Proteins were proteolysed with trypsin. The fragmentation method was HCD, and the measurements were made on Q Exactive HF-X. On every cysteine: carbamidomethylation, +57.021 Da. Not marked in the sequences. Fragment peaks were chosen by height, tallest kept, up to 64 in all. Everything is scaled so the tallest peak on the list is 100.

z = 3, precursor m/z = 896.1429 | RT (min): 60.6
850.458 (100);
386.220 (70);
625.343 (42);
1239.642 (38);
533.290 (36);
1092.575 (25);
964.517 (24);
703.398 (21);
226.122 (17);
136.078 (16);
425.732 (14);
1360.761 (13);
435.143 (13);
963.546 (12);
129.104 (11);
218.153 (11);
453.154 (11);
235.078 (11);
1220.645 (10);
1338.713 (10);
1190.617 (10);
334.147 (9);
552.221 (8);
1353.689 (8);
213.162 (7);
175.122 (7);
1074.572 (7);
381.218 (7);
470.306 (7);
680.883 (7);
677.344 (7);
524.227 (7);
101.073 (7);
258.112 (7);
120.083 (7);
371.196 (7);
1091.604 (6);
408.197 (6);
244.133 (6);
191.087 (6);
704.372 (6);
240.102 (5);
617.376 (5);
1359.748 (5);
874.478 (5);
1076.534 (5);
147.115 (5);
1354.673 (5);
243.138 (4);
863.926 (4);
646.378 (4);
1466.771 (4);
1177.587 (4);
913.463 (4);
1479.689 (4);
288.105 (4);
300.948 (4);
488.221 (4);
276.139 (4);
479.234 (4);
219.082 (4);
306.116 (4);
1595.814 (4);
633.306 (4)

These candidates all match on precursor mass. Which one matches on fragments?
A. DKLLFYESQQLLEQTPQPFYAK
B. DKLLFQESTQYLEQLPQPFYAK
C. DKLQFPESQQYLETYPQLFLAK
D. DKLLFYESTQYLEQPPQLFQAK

Option B. b and y ions matched in the spectrum: 9 for A, 18 for B, 4 for C and 5 for D.

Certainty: 0.99
Explained peaks: imm. Q at 101.073, imm. F at 120.083, y1-H2O+ at 129.104, imm. Y at 136.078, y1+ at 147.115, y2+ at 218.153, b2-H2O+ at 226.122, int. QE-H2O at 240.102, int. LE at 243.138, b2+ at 244.133, int. QE at 258.112, int. FQ at 276.139, int. LEQ at 371.196, y3+ at 381.218, int. PFY at 408.197, y7++ at 425.732, b4+ at 470.306, int. PFYA at 479.234, b5+ at 617.376, y5+ at 625.343, b11++ at 677.344, y7+ at 850.458, b7+ at 874.478, y8+ at 963.546, y9-NH3+ at 1074.572, y9+ at 1091.604, b10+ at 1190.617, y10+ at 1220.645, b11+ at 1353.689, b12+ at 1466.771, b13+ at 1595.814
Likely also present: SMSM[Oxidation]VFQNFGLFPNR/2 at m/z 895.93, with y1+ at 175.122, b2+ at 219.082, b3+ at 306.116, y3+ at 386.220, b4+ at 453.154, y4+ at 533.290, b5+ at 552.221, y5+ at 646.378, y6+ at 703.398, y8+ at 964.517, y9+ at 1092.575, y10+ at 1239.642, y11+ at 1338.713